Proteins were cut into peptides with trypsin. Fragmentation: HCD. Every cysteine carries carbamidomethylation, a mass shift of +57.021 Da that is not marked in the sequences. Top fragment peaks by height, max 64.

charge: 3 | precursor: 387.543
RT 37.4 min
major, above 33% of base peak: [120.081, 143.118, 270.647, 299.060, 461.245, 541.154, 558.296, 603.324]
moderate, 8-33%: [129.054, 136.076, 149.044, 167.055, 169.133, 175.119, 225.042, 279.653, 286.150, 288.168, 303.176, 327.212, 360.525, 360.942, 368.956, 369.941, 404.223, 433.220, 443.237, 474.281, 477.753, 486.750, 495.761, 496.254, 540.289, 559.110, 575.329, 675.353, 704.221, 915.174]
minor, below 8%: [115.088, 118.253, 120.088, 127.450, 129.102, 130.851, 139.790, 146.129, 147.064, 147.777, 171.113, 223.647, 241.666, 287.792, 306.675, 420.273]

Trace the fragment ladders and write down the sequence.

Charge 3+ and m/z 387.543 put the neutral mass of the precursor at 1159.607 Da.

y series, C-terminal residue first, counted from water plus a proton (19.018):
y1 175.119: +156.101 = R
y2 303.176: +128.057 = Q
y3 404.223: +101.047 = T
y4 461.245: +57.022 = G
y5 558.296: +97.051 = P
Spacing between the final y ion and MH+: 602.32 = a gap that this step does not resolve

b ions read from the N-terminal end; the starting point is a proton (1.007):
b? 171.113: +170.106 = tentatively A + V, or G + L/I, order unknown
b? 327.212: +156.099 = R
b? 474.281: +147.069 = F
b? 603.324: +129.043 = E

Putting the steps together: {170.106}RFEPGTQR. This is not a full sequence.

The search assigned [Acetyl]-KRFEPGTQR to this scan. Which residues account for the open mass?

170.106 = [Acetyl]-K (calculated 170.106)
Calculated mass 1159.610 Da; observed 1159.607 Da.

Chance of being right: 0.99
Marked peaks:
y5: 558.296
b4: 603.324
y4: 461.245
Imm-F: 120.081
y5-H2O++: 270.647
a1: 143.118
a4: 575.329
y3: 404.223
y5++: 279.653
y4-H2O: 443.237
y8-H2O++: 486.750
y2: 303.176
b3: 474.281
b2: 327.212
y5-H2O: 540.289
int(RFE): 433.220
y1: 175.119
y8++: 495.761
y2-NH3: 286.150
b1: 171.113